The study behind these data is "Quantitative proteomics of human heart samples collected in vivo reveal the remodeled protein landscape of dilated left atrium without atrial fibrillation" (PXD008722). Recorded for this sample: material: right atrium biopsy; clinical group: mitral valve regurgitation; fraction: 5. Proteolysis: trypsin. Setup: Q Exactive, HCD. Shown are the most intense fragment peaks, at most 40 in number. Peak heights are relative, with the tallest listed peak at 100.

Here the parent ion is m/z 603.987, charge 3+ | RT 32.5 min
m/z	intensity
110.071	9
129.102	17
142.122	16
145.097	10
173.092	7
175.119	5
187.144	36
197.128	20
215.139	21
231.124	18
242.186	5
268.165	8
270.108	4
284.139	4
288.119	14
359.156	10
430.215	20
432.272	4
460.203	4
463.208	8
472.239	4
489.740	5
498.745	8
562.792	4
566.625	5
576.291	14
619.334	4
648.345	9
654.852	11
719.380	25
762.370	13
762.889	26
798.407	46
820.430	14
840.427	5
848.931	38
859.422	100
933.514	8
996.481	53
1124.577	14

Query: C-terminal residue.
Arginine, symbol R.

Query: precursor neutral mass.
From (m/z − 1.00728) × 3 we get 1808.939 Da.

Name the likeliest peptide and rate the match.
  ITASEALKHPWIC(+57.02)QR, very strong

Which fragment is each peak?
y1 (175.119), y3 (463.208), y4 (576.291), y5 (762.370), y6 (859.422), y6²⁺ (430.215), y7 (996.481), y7²⁺ (498.745), y8 (1124.577), y8²⁺ (562.792), y9²⁺ (619.334), y10²⁺ (654.852), y11²⁺ (719.380), y12²⁺ (762.889), y13²⁺ (798.407), y14²⁺ (848.931), b2 (215.139), b2-H2O (197.128), b3-H2O (268.165), b9-H2O (933.514), a2 (187.144), internal-TA-CO (145.097), internal-TA (173.092), internal-LK (242.186), internal-ASE-H2O (270.108), internal-PW (284.139), internal-ASE (288.119), internal-ASEA (359.156), internal-WIC(+57.02) (460.203), H immonium (110.071)